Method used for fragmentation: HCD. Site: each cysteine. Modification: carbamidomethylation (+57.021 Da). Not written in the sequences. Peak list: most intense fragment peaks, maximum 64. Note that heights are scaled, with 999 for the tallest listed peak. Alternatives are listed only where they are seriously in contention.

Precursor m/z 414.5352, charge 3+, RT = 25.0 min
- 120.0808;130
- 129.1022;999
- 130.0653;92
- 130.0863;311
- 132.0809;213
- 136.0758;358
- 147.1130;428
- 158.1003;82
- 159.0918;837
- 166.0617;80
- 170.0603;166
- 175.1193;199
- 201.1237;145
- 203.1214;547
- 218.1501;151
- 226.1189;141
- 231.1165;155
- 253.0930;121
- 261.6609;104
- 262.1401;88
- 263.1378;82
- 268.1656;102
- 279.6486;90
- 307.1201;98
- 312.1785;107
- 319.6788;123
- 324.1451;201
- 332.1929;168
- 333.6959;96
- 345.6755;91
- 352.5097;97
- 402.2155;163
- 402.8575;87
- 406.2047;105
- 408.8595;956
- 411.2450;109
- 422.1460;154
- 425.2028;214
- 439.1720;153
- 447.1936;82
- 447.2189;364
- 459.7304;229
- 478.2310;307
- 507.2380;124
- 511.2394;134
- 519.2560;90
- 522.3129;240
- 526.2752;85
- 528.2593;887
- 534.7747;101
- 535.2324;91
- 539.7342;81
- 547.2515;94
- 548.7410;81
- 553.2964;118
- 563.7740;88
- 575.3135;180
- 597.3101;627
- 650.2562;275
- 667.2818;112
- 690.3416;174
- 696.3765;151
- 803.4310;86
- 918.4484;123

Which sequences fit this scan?
WHDIDKDNAK [0.99]

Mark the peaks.
147.11: y1, 218.15: y2, 332.19: y3, 447.22: y4, 575.31: y5, 690.34: y6, 345.68: y6++, 803.43: y7, 402.22: y7++, 918.45: y8, 459.73: y8++, 528.26: y9++, 352.51: y9+++, 324.15: b2, 439.17: b3, 667.28: b5, 129.10: y1-H2O, 130.09: y1-NH3, 201.12: y2-NH3, 279.65: y5-NH3++, 519.26: y9-H2O++, 447.19: b7-NH3++, 539.73: b9-NH3++, 408.86: precursor-NH3+++, 253.09: int HD, 159.09: immonium W